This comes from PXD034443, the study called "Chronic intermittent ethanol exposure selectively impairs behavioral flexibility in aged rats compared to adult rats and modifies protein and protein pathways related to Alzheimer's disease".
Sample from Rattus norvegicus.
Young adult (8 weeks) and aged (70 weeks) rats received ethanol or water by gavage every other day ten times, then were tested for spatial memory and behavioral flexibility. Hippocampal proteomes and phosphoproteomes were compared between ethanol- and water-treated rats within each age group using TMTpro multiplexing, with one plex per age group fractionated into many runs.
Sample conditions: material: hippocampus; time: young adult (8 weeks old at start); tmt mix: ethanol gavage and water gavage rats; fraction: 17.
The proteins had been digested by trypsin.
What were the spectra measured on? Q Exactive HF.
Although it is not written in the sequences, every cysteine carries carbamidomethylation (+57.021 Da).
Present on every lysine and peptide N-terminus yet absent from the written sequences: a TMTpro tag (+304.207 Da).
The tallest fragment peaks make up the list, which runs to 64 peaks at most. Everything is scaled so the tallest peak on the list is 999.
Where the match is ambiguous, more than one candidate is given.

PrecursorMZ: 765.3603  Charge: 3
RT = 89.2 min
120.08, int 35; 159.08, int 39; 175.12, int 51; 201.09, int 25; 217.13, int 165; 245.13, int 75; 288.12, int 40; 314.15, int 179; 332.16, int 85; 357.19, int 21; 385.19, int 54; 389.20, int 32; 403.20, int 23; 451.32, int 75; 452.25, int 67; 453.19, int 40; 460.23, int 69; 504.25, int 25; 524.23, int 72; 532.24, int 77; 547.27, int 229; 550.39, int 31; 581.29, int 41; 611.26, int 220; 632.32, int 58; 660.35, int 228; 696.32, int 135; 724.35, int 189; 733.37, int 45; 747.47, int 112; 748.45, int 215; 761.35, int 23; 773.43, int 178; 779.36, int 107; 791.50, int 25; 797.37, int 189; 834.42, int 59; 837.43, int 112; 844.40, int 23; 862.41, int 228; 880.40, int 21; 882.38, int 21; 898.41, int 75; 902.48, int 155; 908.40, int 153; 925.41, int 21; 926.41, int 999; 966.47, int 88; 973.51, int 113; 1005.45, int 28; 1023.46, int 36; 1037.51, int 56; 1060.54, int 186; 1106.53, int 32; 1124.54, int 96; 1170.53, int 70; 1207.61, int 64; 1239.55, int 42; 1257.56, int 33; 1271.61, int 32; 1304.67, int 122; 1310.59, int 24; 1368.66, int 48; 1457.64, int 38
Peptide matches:
- M[Oxidation]EDTEPFSAELLSAMM[Oxidation]R [55%]
- M[Oxidation]EDTEPFSAELLSAM[Oxidation]MR [40%]
Localization is not certain.
Protein: Guanine nucleotide-binding protein G(o) subunit alpha (Gnao1, P59215) | Location: 114-130 | Taxon: Rattus norvegicus
Peak labels under the best match:
y1	175.12
y3	453.19
y4	524.23
y5	611.26
y6	724.35
y7	837.43
y8	966.47
y9	1037.51
y10	1124.54
y11	1271.61
y12	1368.66
b1	452.25
b2	581.29
b3	696.32
b4	797.37
b5	926.41
b6	1023.46
b7	1170.53
b8	1257.56
b10	1457.64
y3-64	389.20
y4-64	460.23
y5-64	547.27
y6-64	660.35
y7-64	773.43
y8-64	902.48
y9-64	973.51
y10-64	1060.54
y10-18	1106.53
y11-64	1207.61
y12-64	1304.67
b3-64	632.32
b4-64	733.37
b4-18	779.36
b5-64	862.41
b5-18	908.40
b6-18	1005.45
b8-18	1239.55
b9-18	1310.59
a5	898.41
internal SA	159.08
internal AE	201.09
internal PF-28	217.13
internal PF	245.13
internal SAE	288.12
internal PFS-18	314.15
internal PFS	332.16
internal PFSA	403.20
internal PFSAE	532.24
Imm-F	120.08